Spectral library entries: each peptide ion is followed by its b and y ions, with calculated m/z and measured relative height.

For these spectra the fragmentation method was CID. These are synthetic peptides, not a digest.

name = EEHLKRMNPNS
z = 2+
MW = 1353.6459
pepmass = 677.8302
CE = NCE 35
(317.146,26)(y3) (396.151,17)(b3) (397.219,3)(b6^2) (431.188,6)(y4) (462.740,9)(b7^2) (509.235,16)(b4) (519.761,14)(b8^2) (548.788,100)(y9^2) (562.229,3)(y5) (568.287,12)(b9^2)
(613.309,25)(y10^2) (625.309,64)(b10^2) (637.330,17)(b5) (718.330,28)(y6) (793.432,12)(b6) (846.425,48)(y7) (924.472,12)(b7) (959.509,20)(y8) (1038.515,59)(b8) (1096.568,3)(y9)

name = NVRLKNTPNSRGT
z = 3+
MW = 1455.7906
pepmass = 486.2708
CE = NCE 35
(214.119,3)(b2) (242.156,1)(b4^2) (306.203,5)(b5^2) (316.162,42)(y6^2) (333.188,2)(y3) (363.224,11)(b6^2) (366.685,8)(y7^2) (370.220,10)(b3) (413.748,27)(b7^2) (420.220,8)(y4)
(423.707,2)(y8^2) (462.275,5)(b8^2) (519.296,1)(b9^2) (534.263,18)(y5) (544.296,3)(y10^2) (611.399,24)(b5) (622.347,13)(y11^2) (631.316,100)(y6) (640.863,1)(b11^2) (669.373,5)(b12^2)
(671.881,3)(y12^2) (725.442,7)(b6) (732.363,11)(y7) (826.489,9)(b7) (846.406,4)(y8)

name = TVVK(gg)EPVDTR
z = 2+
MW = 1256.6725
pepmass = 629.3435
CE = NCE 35
(201.123,5)(b2) (276.167,29)(y2) (300.192,3)(b3) (391.194,6)(y3) (479.751,14)(y7^2) (490.262,2)(y4) (491.764,15)(b8^2) (529.285,100)(y8^2) (542.330,15)(b4) (578.820,3)(y9^2)
(587.315,41)(y5) (671.372,18)(b5) (716.357,33)(y6) (768.425,1)(b6) (867.493,10)(b7) (958.495,16)(y7) (982.520,22)(b8) (1057.564,9)(y8) (1083.568,4)(b9)

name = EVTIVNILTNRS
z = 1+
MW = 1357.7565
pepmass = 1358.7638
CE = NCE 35
(443.250,3)(b4) (477.242,4)(y4) (542.318,6)(b5) (590.326,12)(y5) (656.361,7)(b6) (703.410,8)(y6) (769.445,15)(b7) (817.453,8)(y7) (882.529,6)(b8) (916.521,7)(y8)
(983.577,6)(b9) (1029.605,16)(y9) (1097.620,5)(b10) (1130.653,7)(y10) (1229.721,81)(y11) (1253.721,100)(b11)

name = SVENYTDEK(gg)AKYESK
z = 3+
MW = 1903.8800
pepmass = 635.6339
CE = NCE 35
(187.108,2)(b2) (234.145,1)(y2) (316.150,1)(b3) (526.251,2)(y4) (548.785,8)(y8^2) (593.257,3)(b5) (606.299,5)(y9^2) (626.278,4)(b10^2) (656.823,9)(y10^2) (738.354,6)(y11^2)
(795.376,13)(y12^2) (809.331,2)(b7) (836.378,3)(b13^2) (859.897,100)(y13^2)

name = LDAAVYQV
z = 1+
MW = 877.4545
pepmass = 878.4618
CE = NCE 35
(300.155,2)(b3) (371.193,5)(b4) (409.208,30)(y3) (470.261,40)(b5) (508.277,7)(y4) (579.314,4)(y5) (633.324,68)(b6) (650.351,10)(y6) (761.383,100)(b7)

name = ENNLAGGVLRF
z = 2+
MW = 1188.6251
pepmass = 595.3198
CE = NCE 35
(244.093,5)(b2) (322.187,29)(y2) (358.136,8)(b3) (416.756,1)(y8^2) (435.271,33)(y3) (471.220,18)(b4) (473.777,1)(y9^2) (512.780,68)(b10^2) (530.799,2)(y10^2) (534.340,10)(y4)
(542.257,16)(b5) (591.361,1)(y5) (648.383,100)(y6) (656.300,1)(b7) (719.420,92)(y7) (755.368,5)(b8) (832.504,9)(y8) (868.452,5)(b9) (946.547,7)(y9) (1024.553,8)(b10)

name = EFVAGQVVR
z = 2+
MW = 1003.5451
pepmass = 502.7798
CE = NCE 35
(175.119,28)(y1) (274.187,40)(y2) (277.118,19)(b2) (364.724,11)(y7^2) (373.256,64)(y3) (376.187,16)(b3) (438.259,4)(y8^2) (447.224,10)(b4) (558.336,100)(y5) (629.373,74)(y6)
(632.304,5)(b6) (728.441,16)(y7) (731.372,4)(b7) (830.441,1)(b8)

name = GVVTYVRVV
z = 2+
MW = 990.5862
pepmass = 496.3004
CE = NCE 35
(157.097,4)(b2) (217.155,9)(y2) (256.166,18)(b3) (357.213,18)(b4) (368.721,1)(y6^2) (373.256,20)(y3) (388.227,11)(b7^2) (418.255,63)(y7^2) (437.761,39)(b8^2) (467.790,4)(y8^2)
(472.324,100)(y4) (520.277,36)(b5) (619.345,15)(b6) (635.388,41)(y5) (736.435,64)(y6) (775.446,23)(b7) (835.504,17)(y7) (874.515,26)(b8)

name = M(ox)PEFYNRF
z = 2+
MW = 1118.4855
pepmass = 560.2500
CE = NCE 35
(166.086,10)(y1) (245.095,30)(b2) (300.150,3)(y4^2) (322.187,20)(y2) (374.138,30)(b3) (436.230,100)(y3) (438.206,7)(y6^2) (477.711,87)(b7^2) (486.732,63)(y7^2) (521.206,30)(b4)
(599.294,93)(y4) (684.270,87)(b5) (746.362,87)(y5) (798.313,3)(b6) (875.405,63)(y6) (954.414,10)(b7) (972.457,23)(y7)

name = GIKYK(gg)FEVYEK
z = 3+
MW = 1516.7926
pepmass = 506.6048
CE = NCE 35
(171.113,3)(b2) (299.208,1)(b3) (352.708,18)(b5^2) (407.703,9)(y6^2) (426.242,7)(b6^2) (439.219,10)(y3) (462.271,7)(b4) (490.764,11)(b7^2) (528.772,3)(y7^2) (538.287,15)(y4)
(540.298,9)(b8^2) (610.303,11)(y8^2) (621.830,2)(b9^2) (667.330,14)(y5) (674.351,100)(y9^2) (686.351,4)(b10^2) (704.409,6)(b5) (814.398,19)(y6) (851.477,1)(b6)

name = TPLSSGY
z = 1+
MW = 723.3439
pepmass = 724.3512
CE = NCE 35
(239.103,15)(y2) (312.192,81)(b3) (326.135,14)(y3) (399.224,78)(b4) (413.167,26)(y4) (486.256,55)(b5) (526.251,49)(y5) (543.277,100)(b6) (623.304,41)(y6)